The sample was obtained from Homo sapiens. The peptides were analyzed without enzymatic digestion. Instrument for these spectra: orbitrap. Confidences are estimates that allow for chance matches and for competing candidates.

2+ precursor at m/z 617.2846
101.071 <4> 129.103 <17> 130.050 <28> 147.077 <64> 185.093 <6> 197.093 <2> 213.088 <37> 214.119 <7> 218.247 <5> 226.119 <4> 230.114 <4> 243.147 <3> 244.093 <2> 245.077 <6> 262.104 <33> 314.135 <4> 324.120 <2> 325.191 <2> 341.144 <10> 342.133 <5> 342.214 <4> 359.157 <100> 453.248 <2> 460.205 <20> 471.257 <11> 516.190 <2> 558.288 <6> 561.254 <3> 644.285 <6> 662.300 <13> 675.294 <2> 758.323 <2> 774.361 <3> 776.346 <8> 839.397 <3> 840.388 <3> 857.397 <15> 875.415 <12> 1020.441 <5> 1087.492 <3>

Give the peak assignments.
imm(Q) 101.071
y1-NH3 130.050
y1 147.077
internal PD-CO 185.093
b2-NH3 197.093
internal PD 213.088
b2 214.119
internal NK 243.147
y2-H2O 244.093
y2-NH3 245.077
y2 262.104
internal TPD 314.135
b3-NH3 325.191
y3-H2O 341.144
y3-NH3 342.133
b3 342.214
y3 359.157
b4-H2O 453.248
y4 460.205
b4 471.257
b5 558.288
b7 774.361
b8-H2O 857.397
b8 875.415
y9 1020.441
b10 1087.492

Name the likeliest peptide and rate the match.
* VNKESSETPDQ (confidence 0.99)